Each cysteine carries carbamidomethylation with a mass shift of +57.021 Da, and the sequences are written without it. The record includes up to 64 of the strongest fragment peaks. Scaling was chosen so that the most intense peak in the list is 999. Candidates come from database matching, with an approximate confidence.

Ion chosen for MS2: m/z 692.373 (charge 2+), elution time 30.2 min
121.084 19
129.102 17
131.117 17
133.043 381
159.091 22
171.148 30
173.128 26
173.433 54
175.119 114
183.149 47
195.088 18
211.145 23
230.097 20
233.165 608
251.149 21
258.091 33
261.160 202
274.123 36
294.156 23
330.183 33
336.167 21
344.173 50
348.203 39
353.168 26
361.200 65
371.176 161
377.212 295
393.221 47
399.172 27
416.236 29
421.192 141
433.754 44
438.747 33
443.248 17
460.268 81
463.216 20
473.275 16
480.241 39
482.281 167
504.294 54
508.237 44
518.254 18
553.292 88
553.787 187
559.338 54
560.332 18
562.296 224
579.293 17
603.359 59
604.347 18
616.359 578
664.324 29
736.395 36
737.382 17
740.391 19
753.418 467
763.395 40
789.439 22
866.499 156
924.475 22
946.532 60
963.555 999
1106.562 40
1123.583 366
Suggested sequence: FICPLHGVVWR
Probability correct: 99%
Lower-ranked matches: none in contention
Modifications: only the fixed ones; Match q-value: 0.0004; Source protein: Metallo-beta-lactamase domain protein (HMPREF0397_1186, D5RDA1); Residues: 226-236; Protein's organism: Fusobacterium nucleatum; Residues the ladder does not order: F1-I2
Marked peaks: 133.043 C(cam) immonium, 159.091 W immonium, 175.119 y1, 183.149 internal PL-CO, 195.088 internal HG, 211.145 internal PL, 230.097 internal CP-CO, 233.165 a2, 251.149 internal LH, 258.091 internal CP, 261.160 b2, 274.123 internal IC, 294.156 internal HGV, 344.173 y2-NH3, 348.203 internal PLH, 361.200 y2, 371.176 internal ICP, 377.212 y6++, 421.192 b3, 433.754 y7++, 460.268 y3, 482.281 y8++, 504.294 internal PLHGV, 508.237 internal CPLH, 553.787 y9-NH3++, 559.338 y4, 562.296 y9++, 603.359 internal PLHGVV, 616.359 y5, 736.395 y6-NH3, 753.418 y6, 866.499 y7, 924.475 b8, 946.532 y8-NH3, 963.555 y8, 1106.562 y9-NH3, 1123.583 y9

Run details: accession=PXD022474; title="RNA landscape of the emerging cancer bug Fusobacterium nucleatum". Material from Fusobacterium nucleatum subsp. nucleatum ATCC 23726 was analysed. Enzymatic digestion was performed using trypsin. Which instrument and fragmentation? Orbitrap Fusion and HCD.